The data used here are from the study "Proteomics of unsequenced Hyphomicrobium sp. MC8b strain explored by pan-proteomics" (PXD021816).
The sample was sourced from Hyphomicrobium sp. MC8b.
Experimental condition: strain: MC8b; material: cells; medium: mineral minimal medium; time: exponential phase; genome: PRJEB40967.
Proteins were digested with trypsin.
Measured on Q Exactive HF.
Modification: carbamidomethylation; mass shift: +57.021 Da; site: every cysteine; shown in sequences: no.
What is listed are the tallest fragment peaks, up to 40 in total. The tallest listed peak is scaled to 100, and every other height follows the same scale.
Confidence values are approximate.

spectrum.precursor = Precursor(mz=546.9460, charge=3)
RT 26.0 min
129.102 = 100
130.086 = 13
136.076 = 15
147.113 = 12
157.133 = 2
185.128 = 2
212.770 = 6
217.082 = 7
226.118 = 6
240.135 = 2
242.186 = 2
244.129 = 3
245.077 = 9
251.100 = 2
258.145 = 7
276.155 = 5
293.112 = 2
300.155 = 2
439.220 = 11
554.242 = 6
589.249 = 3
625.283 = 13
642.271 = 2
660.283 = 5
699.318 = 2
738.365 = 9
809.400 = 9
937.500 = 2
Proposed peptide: LKDETDKALAN(+0.98)YEK
Confidence: confident
Calculated mass: 1637.8148 Da; Intensity explained: 90%; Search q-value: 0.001; Protein: ATP synthase subunit b (atpF, N0B6N8); Measured neutral mass: 1637.816 Da; Stretches of unproven order: L1-K2, D3-D6
Assigned peaks:
- y1, 147.11
- y2, 276.16
- y3, 439.22
- y4, 554.24
- y5, 625.28
- y6, 738.37
- y7, 809.40
- y8, 937.50
- y12++, 699.32
- b2, 242.19
- y1-H2O, 129.10
- y1-NH3, 130.09
- y2-H2O, 258.15
- int AL-CO, 157.13
- int AL, 185.13
- int TD, 217.08
- int KD, 244.13
- int DE, 245.08
- int YE, 293.11
- int LAN(+0.98), 300.16
- immonium Y, 136.08